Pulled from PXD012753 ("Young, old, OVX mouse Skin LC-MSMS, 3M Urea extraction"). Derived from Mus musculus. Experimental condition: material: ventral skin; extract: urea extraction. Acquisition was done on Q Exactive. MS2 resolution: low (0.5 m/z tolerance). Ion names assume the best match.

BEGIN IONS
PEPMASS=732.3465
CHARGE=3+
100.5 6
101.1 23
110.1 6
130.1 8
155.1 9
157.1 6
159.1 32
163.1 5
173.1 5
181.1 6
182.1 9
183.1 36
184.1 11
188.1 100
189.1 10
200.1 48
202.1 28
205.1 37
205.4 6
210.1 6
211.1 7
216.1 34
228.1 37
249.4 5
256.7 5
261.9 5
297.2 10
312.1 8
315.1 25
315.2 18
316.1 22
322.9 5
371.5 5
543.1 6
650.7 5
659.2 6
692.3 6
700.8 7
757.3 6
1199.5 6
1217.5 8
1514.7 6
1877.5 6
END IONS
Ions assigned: 101.1 a1 | 297.2 b3-NH3 | 312.1 y2 | 700.8 y13-H3PO4++ | 1199.5 y11-H3PO4 | 757.3 y14-H3PO4++ | 110.1 imm(H)
Candidate sequences:
1. QGKDRLTVLMC[Carbamidomethyl]ANATGS[Phospho]HR (very low)
2. QGKDRLTVLMC[Carbamidomethyl]ANAT[Phospho]GSHR (very low)
3. QGKDRLT[Phospho]VLMC[Carbamidomethyl]ANATGSHR (very low)